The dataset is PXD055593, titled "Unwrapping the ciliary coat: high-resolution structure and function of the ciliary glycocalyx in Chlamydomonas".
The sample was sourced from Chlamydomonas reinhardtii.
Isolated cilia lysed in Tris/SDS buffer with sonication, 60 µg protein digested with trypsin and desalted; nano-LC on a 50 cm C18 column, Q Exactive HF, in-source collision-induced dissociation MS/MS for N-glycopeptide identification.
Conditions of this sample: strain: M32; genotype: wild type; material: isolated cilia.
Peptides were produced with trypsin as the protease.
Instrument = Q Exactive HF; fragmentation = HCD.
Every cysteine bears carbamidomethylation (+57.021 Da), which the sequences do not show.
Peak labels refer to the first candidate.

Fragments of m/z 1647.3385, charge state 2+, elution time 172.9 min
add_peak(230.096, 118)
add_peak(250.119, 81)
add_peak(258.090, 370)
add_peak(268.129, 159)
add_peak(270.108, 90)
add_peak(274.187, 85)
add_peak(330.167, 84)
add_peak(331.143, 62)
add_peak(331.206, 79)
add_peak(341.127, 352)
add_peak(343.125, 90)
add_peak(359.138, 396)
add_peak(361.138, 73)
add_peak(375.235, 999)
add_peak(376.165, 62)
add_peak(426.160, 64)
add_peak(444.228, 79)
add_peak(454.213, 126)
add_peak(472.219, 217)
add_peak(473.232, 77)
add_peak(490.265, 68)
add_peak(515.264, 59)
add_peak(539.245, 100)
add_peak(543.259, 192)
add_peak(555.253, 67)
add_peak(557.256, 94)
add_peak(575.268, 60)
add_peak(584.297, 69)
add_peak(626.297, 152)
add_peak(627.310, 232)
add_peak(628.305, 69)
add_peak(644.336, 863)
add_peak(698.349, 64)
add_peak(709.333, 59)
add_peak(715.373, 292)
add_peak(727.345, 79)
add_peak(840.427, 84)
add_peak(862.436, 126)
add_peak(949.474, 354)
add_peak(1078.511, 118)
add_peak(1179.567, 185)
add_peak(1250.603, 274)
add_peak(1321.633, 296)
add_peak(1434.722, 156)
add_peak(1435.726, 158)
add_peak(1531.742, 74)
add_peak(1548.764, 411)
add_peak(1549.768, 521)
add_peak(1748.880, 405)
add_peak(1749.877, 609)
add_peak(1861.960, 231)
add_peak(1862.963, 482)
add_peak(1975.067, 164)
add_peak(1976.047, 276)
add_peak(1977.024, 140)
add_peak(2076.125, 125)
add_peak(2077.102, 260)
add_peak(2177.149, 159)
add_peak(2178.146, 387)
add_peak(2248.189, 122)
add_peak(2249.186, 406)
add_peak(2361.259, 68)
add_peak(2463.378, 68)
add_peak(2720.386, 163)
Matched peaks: 230.10: int. PC-CO, 258.09: int. PC, 270.11: int. PGD, 274.19: y(2)+, 330.17: b(3)+, 341.13: int. TPC-H2O, 359.14: int. TPC, 361.14: int. DSGT, 375.24: y(3)+, 472.22: int. PCTL, 473.23: y(4)-NH3+, 490.27: y(4)+, 543.26: int. PCTLA, 557.26: b(6)-H2O+, 575.27: b(6)+, 627.31: y(6)-NH3+, 644.34: y(6)+, 698.35: y(7)-NH3+, 715.37: y(7)+, 862.44: y(8)+, 949.47: y(9)+, 1078.51: y(10)+, 1179.57: y(11)+, 1250.60: y(12)+, 1321.63: y(13)+, 1434.72: y(14)+, 1435.73: y(14)+ iso1, 1531.74: y(15)-NH3+, 1548.76: y(15)+, 1549.77: y(15)+ iso1, 1748.88: y(17)+, 1749.88: y(17)+ iso1, 1861.96: y(18)+, 1862.96: y(18)+ iso1, 1975.07: y(19)+, 2076.13: y(20)+, 2177.15: y(21)+, 2178.15: y(21)+ iso1, 2248.19: y(22)+, 2361.26: y(23)+
Putative peptide: TLDSGTPCTLATTLLTVNLAATESFAPGDTVR
Est. probability: 99%
Elemental formula: C141H233N37O51S
Theoretical neutral mass: 3292.6497 Da
Bond coverage: 22 of 31
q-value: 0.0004
Neutral mass: 3292.662 Da